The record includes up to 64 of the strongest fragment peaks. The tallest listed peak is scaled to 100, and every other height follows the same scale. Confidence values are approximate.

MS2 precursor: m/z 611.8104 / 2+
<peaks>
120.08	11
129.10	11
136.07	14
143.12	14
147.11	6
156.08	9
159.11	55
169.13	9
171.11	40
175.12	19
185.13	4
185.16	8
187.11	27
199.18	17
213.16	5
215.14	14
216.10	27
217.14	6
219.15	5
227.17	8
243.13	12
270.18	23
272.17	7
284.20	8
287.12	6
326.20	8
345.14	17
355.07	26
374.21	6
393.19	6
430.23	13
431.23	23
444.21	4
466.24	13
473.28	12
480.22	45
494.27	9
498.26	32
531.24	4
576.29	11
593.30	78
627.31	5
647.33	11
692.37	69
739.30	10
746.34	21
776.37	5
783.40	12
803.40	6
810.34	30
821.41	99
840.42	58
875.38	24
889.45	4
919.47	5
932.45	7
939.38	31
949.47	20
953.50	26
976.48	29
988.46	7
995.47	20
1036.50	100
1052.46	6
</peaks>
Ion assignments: {"175.12": "y1", "393.19": "y3", "480.22": "y4", "593.30": "y5", "692.37": "y6", "821.41": "y7", "949.47": "y8", "1036.50": "y9", "187.11": "b2", "531.24": "b5", "803.40": "y7-H2O", "932.45": "y8-NH3", "466.24": "y8-H2O^2", "159.11": "a2", "185.16": "internal-VI-CO", "213.16": "internal-VI", "216.10": "internal-SQ", "345.14": "internal-SQE", "444.21": "internal-VSQE"}
Candidates:
* SVSQEVISSMR: confident
Modifications: none | Elemental formula: C49H87N15O19S | Theoretical neutral mass: 1221.6023 Da | Matched intensity: 48% | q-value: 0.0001 | Precursor neutral mass: 1221.606 Da | Order not fixed by the main ion series: S1-V2, S9-M10

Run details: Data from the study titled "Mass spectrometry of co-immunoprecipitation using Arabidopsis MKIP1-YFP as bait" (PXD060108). Sample organism: Arabidopsis thaliana. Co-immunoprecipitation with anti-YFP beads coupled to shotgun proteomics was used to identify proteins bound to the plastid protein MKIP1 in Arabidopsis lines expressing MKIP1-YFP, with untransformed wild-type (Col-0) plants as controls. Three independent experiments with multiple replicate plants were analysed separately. The sample: strain: Col-0; extract: anti-YFP co-immunoprecipitate. The proteins underwent trypsin digestion. Acquisition was done on Q Exactive. Peaks come from MaxQuant's processed lists, in which most multiply charged fragments are given as 1+.